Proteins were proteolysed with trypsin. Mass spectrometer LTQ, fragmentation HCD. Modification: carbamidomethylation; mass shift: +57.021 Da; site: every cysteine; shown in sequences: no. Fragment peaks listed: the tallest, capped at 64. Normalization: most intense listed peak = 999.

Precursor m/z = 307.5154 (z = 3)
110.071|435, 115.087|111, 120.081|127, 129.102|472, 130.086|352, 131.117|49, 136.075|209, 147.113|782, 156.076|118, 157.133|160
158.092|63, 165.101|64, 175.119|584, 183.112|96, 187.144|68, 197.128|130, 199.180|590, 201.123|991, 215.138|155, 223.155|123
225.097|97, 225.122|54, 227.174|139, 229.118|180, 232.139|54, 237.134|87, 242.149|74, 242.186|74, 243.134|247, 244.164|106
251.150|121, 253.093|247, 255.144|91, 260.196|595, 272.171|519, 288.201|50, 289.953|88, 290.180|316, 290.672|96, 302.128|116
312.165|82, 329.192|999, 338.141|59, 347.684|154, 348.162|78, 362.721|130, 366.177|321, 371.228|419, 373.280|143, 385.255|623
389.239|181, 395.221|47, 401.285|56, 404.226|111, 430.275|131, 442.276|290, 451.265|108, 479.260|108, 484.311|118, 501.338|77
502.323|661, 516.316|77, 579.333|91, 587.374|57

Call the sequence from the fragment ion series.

The precursor, m/z 307.5154 with charge state 3+, has neutral mass 919.524 Da.

y-ion series, C-terminus onward, starting at 19.018 (water plus a proton):
y1 175.119: +156.101 = R
y2 232.139: +57.020 = G
y3 329.192: +97.053 = P
y4 442.276: +113.084 = L/I
y5 579.333: +137.057 = H
Last y ion to MH+: 341.20 = an unresolved gap

From the N-terminus, the b series, with one proton (1.007) as its origin:
b2 227.174: +226.167 = perhaps L/I + L/I
b4 479.260: +252.086 = a gap consistent with D + H

Across the two ladders, b 227.174 to the complement of y 579.333: 115.03 = D

These singly charged ions give only part of the sequence: {226.167}DHLPGR. L stands for leucine or isoleucine, which have the same mass.

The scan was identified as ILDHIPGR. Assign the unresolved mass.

IL weighs 226.168, for the gap of 226.167.
The whole peptide comes to 919.524 Da, against 919.524 measured.

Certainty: firm, 99%
Peak assignments:
- 175.119: y1 +R
- 232.139: y2 +G
- 329.192: y3 +P
- 165.101: y3(2+)
- 442.276: y4 +I
- 579.333: y5 +H
- 347.684: y6(2+) +D
- 404.226: y7(2+) +L
- 227.174: b2 +IL
- 479.260: b4 +DH
- 158.092: y1-NH3
- 312.165: y3-NH3
- 395.221: y7-H2O(2+)
- 199.180: a2
- 451.265: a4
- 366.177: int(LDH)
- 110.071: immonium H